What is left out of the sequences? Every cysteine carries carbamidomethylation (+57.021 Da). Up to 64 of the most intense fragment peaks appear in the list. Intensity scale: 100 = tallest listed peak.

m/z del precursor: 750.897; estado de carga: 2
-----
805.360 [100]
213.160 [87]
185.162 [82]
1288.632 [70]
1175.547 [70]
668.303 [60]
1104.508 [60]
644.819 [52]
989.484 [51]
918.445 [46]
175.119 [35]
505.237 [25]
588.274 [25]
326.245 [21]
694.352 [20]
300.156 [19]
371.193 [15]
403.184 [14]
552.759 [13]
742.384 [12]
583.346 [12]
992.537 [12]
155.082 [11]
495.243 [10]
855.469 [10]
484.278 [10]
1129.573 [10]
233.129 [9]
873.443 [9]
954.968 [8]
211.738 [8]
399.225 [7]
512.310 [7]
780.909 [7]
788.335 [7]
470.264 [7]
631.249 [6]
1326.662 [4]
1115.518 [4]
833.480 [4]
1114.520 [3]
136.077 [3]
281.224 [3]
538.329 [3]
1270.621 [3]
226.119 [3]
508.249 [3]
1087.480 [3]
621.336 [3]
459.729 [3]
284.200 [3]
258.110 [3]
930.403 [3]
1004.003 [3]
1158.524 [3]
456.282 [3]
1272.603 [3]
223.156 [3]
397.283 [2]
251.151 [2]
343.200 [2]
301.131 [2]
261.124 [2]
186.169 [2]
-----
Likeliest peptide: LVLADALHYTNDR (prob. 99%)
PTMs: none | Monoisotopic mass: 1499.7732 Da | Cleavages seen: 10 of 12 | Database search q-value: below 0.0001 | From protein: Probable cytosol aminopeptidase (pepA, Q57E51) | Position in protein: 350-362 | Protein's organism: Brucella abortus | Observed mass: 1499.779 Da | Residues whose order the peaks leave open: T10-D12
Interpreted peaks: 805.360 (y6) | 213.160 (b2) | 1288.632 (y11) | 1175.547 (y10) | 668.303 (y5) | 1104.508 (y9) | 644.819 (y11^2+) | 989.484 (y8) | 918.445 (y7) | 175.119 (y1) | 505.237 (y4) | 588.274 (y10^2+) | 326.245 (b3) | 694.352 (y12^2+) | 300.156 (int. LAD) | 371.193 (int. LADA) | 403.184 (y6^2+) | 552.759 (y9^2+) | 742.384 (precursor-17^2+) | 583.346 (b6) | 495.243 (y8^2+) | 399.225 (int. VLAD) | 512.310 (b5) | 788.335 (y6-17) | 1326.662 (b12) | 136.077 (imm. Y) | 1270.621 (y11-18) | 1087.480 (y9-17) | 459.729 (y7^2+) | 284.200 (int. VLA) | 258.110 (int. ADA) | 1158.524 (y10-17) | 223.156 (int. LH-28) | 397.283 (b4) | 251.151 (int. LH) | 301.131 (int. HY)

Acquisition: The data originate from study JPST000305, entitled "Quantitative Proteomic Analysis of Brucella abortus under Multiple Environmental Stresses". Organism: Brucella abortus. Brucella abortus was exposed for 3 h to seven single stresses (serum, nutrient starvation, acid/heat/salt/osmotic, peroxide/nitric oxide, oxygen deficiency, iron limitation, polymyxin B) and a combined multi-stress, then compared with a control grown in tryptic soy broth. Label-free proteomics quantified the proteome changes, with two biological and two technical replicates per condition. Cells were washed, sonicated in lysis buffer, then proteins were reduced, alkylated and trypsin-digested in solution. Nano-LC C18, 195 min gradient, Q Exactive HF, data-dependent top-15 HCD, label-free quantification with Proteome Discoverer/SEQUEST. Recorded for this sample: strain: 104-M; material: cells. Cleaved with trypsin.